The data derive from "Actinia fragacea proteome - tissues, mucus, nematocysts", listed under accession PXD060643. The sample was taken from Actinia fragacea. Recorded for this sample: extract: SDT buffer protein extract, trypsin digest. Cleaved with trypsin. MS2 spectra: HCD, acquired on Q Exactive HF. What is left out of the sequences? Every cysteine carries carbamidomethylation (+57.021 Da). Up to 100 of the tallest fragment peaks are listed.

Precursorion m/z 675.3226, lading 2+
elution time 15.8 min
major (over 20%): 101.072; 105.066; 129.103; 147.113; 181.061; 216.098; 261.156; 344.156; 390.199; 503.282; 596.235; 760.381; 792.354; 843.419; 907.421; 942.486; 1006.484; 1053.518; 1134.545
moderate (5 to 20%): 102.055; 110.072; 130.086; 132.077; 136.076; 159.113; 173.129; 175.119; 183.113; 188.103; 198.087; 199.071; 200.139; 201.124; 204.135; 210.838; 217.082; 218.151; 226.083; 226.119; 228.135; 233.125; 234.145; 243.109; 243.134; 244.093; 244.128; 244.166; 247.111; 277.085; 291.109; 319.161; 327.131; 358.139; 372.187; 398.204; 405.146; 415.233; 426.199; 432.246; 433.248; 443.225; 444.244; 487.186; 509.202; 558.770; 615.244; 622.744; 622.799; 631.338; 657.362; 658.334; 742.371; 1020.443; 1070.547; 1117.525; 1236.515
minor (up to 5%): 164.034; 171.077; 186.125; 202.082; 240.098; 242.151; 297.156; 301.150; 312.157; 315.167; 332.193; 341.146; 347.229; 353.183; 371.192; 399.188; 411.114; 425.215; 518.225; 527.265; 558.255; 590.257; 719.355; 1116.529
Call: SQQVM[Oxidation]EQLENK - firm
Monoisotopic mass: 1348.6293 Da
Precursor error: +1.0 ppm
Backbone bonds with an ion: 9 of 10
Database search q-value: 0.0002
Residues the ladder does not order: S1-Q2
Peak identities: 147.11 -> y1; 261.16 -> y2; 390.20 -> y3; 503.28 -> y4; 631.34 -> y5; 760.38 -> y6; 907.42 -> y7; 1006.48 -> y8; 1134.55 -> y9; 216.10 -> b2; 344.16 -> b3; 443.23 -> b4; 590.26 -> b5; 129.10 -> y1-H2O; 130.09 -> y1-NH3; 244.13 -> y2-NH3; 372.19 -> y3-H2O; 742.37 -> y6-H2O; 843.42 -> y7-CH4SO; 942.49 -> y8-CH4SO; 1070.55 -> y9-CH4SO; 1116.53 -> y9-H2O; 1117.53 -> y9-NH3; 558.77 -> y9-H2O^2; 622.80 -> y10-H2O^2; 198.09 -> b2-H2O; 199.07 -> b2-NH3; 327.13 -> b3-NH3; 425.22 -> b4-H2O; 426.20 -> b4-NH3; 188.10 -> a2; 415.23 -> a4; 200.14 -> int. QV-CO; 226.08 -> int. EN-H2O; 228.14 -> int. QV; 242.15 -> int. QL; 243.13 -> int. LE; 244.09 -> int. EN; 247.11 -> int. VM[Oxidation]; 277.09 -> int. M[Oxidation]E; 353.18 -> int. EQL-H2O; 371.19 -> int. EQL; 405.15 -> int. M[Oxidation]EQ; 518.23 -> int. M[Oxidation]EQL; 101.07 -> imm. Q; 102.06 -> imm. E